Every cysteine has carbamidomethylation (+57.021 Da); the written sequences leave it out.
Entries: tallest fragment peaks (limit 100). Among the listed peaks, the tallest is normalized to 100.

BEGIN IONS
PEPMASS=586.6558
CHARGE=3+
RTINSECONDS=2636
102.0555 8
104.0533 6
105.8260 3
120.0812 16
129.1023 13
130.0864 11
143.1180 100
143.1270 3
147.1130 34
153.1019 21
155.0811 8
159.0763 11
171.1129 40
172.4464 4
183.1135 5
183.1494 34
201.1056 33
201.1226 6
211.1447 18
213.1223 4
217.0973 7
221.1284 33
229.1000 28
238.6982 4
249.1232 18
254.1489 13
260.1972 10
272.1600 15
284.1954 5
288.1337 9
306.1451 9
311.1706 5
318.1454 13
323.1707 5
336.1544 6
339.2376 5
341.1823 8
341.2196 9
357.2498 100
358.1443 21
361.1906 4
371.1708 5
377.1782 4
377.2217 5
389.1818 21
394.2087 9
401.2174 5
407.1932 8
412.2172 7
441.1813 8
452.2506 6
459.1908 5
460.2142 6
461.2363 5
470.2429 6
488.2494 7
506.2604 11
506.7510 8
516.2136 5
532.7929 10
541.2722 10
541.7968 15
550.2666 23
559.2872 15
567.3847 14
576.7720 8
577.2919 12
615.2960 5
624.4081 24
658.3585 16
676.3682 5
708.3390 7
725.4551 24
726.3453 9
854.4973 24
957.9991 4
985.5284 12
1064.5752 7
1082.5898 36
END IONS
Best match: AVTFSAVPMETGPIPIK
Estimated confidence: 99%
Modified residues: none
Formula: C81H132N18O23S
Calculated mass: 1756.9433 Da
Matched intensity: 81%
Protein match: Complement C4 (LOC106573398, A0ABM3EVL7)
Protein positions: 883-899
Species: Salmo salar
Measured neutral mass: 1756.946 Da
Residues whose order the peaks leave open: A1-V2, F4-S5, P13-I14
Peak labels: 102.0555 (imm. E); 104.0533 (imm. M); 120.0812 (imm. F); 129.1023 (y1-18); 130.0864 (y1-17); 143.1180 (a2); 147.1130 (y1); 153.1019 (b2-18); 155.0811 (GP internal); 159.0763 (SA internal); 171.1129 (b2); 183.1135 (VT-18 internal); 183.1494 (PI-28 internal); 201.1056 (PM-28 internal); 201.1226 (VT internal); 211.1447 (PI internal); 221.1284 (TF-28 internal); 229.1000 (PM internal); 249.1232 (TF internal); 254.1489 (b3-18); 260.1972 (y2); 272.1600 (b3); 284.1954 (y5^2); 288.1337 (FSA-18 internal); 306.1451 (FSA internal); 318.1454 (TFS-18 internal); 336.1544 (TFS internal); 339.2376 (y3-18); 357.2498 (y3); 358.1443 (PME internal); 401.2174 (b4-18); 407.1932 (TFSA internal); 459.1908 (PMET internal); 488.2494 (b5-18); 506.2604 (b5); 516.2136 (PMETG internal); 532.7929 (y10-18^2); 541.7968 (y10^2); 559.2872 (b6-18); 567.3847 (y5); 577.2919 (b6); 624.4081 (y6); 658.3585 (b7-18); 676.3682 (b7); 725.4551 (y7); 854.4973 (y8); 985.5284 (y9); 1064.5752 (y10-18); 1082.5898 (y10)

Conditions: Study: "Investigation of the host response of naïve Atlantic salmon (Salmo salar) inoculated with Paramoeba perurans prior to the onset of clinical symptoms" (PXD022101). The sample derives from Salmo salar. Experimental condition: material: blood serum. The digest was prepared with trypsin. Spectra from Q Exactive, fragmentation method HCD.